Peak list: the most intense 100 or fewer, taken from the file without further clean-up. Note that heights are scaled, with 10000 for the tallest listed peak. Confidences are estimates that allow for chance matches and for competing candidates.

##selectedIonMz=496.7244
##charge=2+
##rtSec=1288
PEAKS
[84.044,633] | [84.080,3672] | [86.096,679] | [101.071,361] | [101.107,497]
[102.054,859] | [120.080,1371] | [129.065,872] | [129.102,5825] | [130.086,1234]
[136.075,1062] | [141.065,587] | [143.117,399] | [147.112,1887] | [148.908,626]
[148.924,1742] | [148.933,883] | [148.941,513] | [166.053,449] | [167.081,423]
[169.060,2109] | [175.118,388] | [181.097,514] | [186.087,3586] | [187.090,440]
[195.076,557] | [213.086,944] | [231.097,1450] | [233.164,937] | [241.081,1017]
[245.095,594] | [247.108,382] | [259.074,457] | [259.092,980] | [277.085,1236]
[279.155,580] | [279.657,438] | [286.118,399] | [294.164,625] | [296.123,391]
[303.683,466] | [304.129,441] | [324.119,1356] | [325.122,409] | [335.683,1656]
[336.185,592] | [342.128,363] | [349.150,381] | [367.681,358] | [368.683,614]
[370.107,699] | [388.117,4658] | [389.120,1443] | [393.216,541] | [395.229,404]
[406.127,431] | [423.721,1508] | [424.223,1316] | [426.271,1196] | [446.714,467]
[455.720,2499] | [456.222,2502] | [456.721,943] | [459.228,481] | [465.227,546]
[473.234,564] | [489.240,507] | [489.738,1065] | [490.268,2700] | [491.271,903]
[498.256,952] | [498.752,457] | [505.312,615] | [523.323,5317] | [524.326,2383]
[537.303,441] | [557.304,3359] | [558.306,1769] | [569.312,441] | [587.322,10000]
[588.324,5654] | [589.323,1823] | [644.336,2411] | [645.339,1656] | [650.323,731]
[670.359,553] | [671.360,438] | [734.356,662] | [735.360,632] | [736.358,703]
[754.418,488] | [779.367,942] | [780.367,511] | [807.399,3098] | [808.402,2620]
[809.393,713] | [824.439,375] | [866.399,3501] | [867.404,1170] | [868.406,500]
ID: EEM(+15.99)PPM(+15.99)VK [confident]
Chemical formula: C41H69N9O15S2
Calculated mass: 991.4355 Da
Bonds covered: 5 of 7
Precursor neutral mass: 991.434 Da
Residues whose order the peaks leave open: M6-V7
Ion assignments: 84.044 imm E-18; 84.080 imm K-17; 101.107 imm K; 102.054 a1; 129.102 y1-18; 130.086 y1-17; 147.112 y1; 231.097 a2; 241.081 b2-18; 259.092 b2; 294.164 y5(2+); 335.683 y6-64(2+); 336.185 y6-64(2+) 13C; 342.128 b3-64; 367.681 y6(2+); 388.117 b3-18; 389.120 b3-18 13C; 393.216 y3; 406.127 b3; 426.271 y4-64; 490.268 y4; 491.271 y4 13C; 523.323 y5-64; 524.326 y5-64 13C; 587.322 y5; 588.324 y5 13C; 589.323 y5 13C2; 670.359 y6-64; 671.360 y6-64 13C; 734.356 y6; 735.360 y6 13C
Likely interfering peptide: GQYSPTSPR, 2+, precursor 496.74. Ions: 175.118 y1; 186.087 b2; 349.150 b3; 557.304 y5; 644.336 y6; 807.399 y7

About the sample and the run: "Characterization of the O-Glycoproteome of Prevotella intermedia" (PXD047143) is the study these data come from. Source organism: Prevotella intermedia ATCC 25611 = DSM 20706. Recorded for this sample: strain: ATCC 25611. The sample was digested using trypsin. The spectra were recorded on Orbitrap Fusion Lumos.